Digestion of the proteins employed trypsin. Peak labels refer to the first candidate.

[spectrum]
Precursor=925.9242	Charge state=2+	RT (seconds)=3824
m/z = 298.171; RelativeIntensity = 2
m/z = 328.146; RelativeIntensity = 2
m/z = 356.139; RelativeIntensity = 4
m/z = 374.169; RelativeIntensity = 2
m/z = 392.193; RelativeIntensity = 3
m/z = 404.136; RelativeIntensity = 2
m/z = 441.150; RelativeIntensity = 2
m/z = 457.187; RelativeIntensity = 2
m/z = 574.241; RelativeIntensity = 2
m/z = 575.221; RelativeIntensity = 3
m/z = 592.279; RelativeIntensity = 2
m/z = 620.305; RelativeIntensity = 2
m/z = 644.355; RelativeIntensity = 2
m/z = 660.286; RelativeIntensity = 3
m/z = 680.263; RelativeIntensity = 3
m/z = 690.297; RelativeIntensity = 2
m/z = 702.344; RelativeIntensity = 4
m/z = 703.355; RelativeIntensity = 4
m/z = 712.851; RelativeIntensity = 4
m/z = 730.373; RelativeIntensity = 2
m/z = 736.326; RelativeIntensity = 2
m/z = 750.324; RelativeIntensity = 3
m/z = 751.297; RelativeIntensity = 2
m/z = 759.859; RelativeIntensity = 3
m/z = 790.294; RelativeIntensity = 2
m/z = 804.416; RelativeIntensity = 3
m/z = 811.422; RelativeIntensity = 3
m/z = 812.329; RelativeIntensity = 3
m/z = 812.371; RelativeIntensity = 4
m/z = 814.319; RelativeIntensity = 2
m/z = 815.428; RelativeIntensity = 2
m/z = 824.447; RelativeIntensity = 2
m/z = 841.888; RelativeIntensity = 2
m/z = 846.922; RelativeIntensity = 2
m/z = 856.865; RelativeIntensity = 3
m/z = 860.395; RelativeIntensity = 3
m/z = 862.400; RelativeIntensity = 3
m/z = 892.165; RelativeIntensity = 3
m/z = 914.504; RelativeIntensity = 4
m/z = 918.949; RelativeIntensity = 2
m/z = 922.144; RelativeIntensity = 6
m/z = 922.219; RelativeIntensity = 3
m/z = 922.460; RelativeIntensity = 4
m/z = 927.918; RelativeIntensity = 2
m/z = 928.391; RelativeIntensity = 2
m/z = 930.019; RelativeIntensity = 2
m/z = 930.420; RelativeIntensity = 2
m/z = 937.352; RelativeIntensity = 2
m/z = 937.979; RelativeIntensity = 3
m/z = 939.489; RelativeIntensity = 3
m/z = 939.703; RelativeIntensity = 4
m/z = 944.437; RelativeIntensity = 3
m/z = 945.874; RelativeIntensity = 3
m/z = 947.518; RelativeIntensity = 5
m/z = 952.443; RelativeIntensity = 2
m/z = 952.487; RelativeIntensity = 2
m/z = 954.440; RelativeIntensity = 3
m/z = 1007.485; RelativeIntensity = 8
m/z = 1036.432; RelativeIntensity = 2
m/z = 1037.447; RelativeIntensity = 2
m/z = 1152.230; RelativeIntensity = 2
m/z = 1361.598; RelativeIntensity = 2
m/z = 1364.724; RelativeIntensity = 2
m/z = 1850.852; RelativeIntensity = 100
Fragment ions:
702.344 → y6+
815.428 → y7+
914.504 → y8+
328.146 → b3+
457.187 → b4+
751.297 → b6+
937.352 → b8+
1036.432 → b9+
790.294 → b7-H2O+
1850.852 → parent+
Assignment: TPEEYMGEVIGDLNQR (0.90)
Share of listed intensity explained: 44%; Cleavages seen: 6 of 15; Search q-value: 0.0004; Observed mass: 1849.834 Da; Order taken from the database: T1-E3, Y5-M6, G7-E8, G11-R16